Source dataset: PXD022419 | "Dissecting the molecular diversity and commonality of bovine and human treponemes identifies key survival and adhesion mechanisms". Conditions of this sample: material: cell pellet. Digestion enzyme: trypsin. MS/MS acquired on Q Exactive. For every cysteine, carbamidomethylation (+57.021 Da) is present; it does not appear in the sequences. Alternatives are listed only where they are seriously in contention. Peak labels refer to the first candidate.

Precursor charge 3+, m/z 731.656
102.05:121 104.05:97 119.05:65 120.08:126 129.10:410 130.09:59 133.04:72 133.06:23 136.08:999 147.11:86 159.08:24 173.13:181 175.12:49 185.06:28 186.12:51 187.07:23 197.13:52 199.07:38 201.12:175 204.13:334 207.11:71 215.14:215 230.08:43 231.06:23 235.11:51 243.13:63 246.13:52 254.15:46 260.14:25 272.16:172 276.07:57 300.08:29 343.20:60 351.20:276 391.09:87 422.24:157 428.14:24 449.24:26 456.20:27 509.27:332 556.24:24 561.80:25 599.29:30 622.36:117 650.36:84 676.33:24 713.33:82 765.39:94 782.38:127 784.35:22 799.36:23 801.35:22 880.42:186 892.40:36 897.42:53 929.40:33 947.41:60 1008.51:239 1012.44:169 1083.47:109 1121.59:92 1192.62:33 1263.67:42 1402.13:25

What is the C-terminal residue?
Lysine [K].

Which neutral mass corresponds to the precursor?
2191.946 Da, which is the difference m/z − 1.00728 multiplied by 3.

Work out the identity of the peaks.
y1 +K at 147.11, y2 +G at 204.13, y3 +F at 351.20, y4 +A at 422.24, y5 +S at 509.27, y6 +I at 622.36, y8 +DC at 897.42, y9 +D at 1012.44, y10 +A at 1083.47, b2 +EL at 243.13, b8 at 947.41, y1-H2O at 129.10, y1-NH3 at 130.09, y2-H2O at 186.12, b5-H2O at 599.29, b6-H2O at 713.33, b7-NH3 at 801.35, b8-H2O at 929.40, a1 at 102.05, a2 at 215.14, int(SA) at 159.08, int(AD) at 187.07, int(YA-CO) at 207.11, int(DN) at 230.08, int(DD) at 231.06, int(YA) at 235.11, int(MK) at 260.14, int(DC) at 276.07, int(DDC) at 391.09, immonium M at 104.05, immonium F at 120.08, immonium C(cam) at 133.04, immonium Y at 136.08

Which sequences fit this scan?
1. ELMKDNSEYADDCISAFGK	99%
Probable second peptide in the scan: SIAALKDDFNTLR, 2+, precursor 732.40. Ions: y1 at 175.12, b2 at 201.12, b3 at 272.16, b4 at 343.20, y5 at 650.36, y6 at 765.39, y7 at 880.42, y8 at 1008.51, y9 at 1121.59, y11 at 1263.67